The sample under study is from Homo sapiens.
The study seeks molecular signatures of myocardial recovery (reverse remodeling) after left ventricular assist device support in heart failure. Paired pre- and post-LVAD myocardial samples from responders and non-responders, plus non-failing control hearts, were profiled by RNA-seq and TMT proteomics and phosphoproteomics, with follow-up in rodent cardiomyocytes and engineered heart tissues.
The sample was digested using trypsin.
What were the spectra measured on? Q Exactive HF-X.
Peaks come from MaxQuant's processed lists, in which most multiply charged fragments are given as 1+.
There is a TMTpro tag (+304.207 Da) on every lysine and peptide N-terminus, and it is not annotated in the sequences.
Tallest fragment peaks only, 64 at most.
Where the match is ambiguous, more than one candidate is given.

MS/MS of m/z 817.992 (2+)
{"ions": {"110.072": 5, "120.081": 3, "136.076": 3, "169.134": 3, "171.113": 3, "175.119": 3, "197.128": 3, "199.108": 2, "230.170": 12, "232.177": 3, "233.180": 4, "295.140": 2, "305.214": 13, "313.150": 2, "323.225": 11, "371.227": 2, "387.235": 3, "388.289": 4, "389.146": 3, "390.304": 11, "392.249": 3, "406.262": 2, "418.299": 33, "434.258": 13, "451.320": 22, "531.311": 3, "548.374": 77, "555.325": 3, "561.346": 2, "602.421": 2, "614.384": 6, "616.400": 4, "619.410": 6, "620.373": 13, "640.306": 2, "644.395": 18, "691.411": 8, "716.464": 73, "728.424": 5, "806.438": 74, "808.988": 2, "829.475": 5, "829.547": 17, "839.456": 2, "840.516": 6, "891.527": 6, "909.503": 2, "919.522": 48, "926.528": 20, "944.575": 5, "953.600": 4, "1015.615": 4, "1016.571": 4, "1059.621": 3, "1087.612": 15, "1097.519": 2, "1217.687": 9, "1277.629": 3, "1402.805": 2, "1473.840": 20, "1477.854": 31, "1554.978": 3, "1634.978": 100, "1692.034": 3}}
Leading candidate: IW[Oxidation]ADIPAPK
Reliability: 0.90
Modified residues: oxidation on W2
Formula: C65[13C]14H125N13[15N]4O19
Monoisotopic mass: 1633.9689 Da
Matched intensity: 70%
From protein: Alpha-aminoadipic semialdehyde dehydrogenase (ALDH7A1, P49419)
Organism: Homo sapiens
Assigned peaks:
305.214,cleaved tag
389.146,int. W[Oxidation]AD
390.304,a(1)
418.299,b(1)
451.320,y(1)
548.374,y(2)
619.410,y(3)
620.373,b(2)
691.411,b(3)
716.464,y(4)
806.438,b(4)
808.988,p-H2O²⁺
829.547,y(5)
891.527,a(5)
919.522,b(5)
944.575,y(6)
1015.615,y(7)
1016.571,b(6)
1059.621,a(7)
1087.612,b(7)
1217.687,y(8)
1634.978,p